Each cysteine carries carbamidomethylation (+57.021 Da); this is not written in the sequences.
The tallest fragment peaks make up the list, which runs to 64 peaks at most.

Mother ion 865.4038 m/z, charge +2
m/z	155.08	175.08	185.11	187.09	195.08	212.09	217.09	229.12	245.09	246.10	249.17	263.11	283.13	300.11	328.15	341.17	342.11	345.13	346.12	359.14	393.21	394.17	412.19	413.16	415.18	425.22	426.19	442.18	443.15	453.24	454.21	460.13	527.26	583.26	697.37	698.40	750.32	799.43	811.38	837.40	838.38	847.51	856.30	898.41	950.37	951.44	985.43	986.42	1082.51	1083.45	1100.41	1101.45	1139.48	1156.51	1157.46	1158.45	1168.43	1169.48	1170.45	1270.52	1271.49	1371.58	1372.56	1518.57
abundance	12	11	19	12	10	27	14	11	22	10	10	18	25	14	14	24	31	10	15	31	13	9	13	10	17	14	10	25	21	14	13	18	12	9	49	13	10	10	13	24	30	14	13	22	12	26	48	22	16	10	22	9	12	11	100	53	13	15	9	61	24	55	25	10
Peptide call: NPFTLGDSSNPGQTER(+10) (confident)
PTMs: a heavy SILAC label on R16; Monoisotopic mass: 1728.7943 Da; Share of listed intensity explained: 60%; Backbone bonds with an ion: 11 of 15; From protein: Zinc finger protein ZPR1 (ZPR1, O75312); Organism: Homo sapiens; Precursor neutral mass: 1728.793 Da
Labelled peaks:
* 185.11 = y1
* 415.18 = y3
* 697.37 = y6
* 811.38 = y7
* 898.41 = y8
* 985.43 = y9
* 1100.41 = y10
* 1157.46 = y11
* 1270.52 = y12
* 1371.58 = y13
* 1518.57 = y14
* 212.09 = b2
* 359.14 = b3
* 460.13 = b4
* 583.26 = y5-NH3
* 1139.48 = y11-H2O
* 195.08 = b2-NH3
* 341.17 = b3-H2O
* 342.11 = b3-NH3
* 442.18 = b4-H2O
* 1169.48 = b12-H2O
* 856.30 = prec-H2O^2
* 698.40 = y6 13C
* 986.42 = y9 13C
* 1101.45 = y10 13C
* 1158.45 = y11 13C
* 1271.49 = y12 13C
* 1372.56 = y13 13C

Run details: The sample material stems from Homo sapiens. The experiment used Orbitrap Fusion as its mass spectrometer. Fragment masses are of low resolution, good to about 0.5 m/z.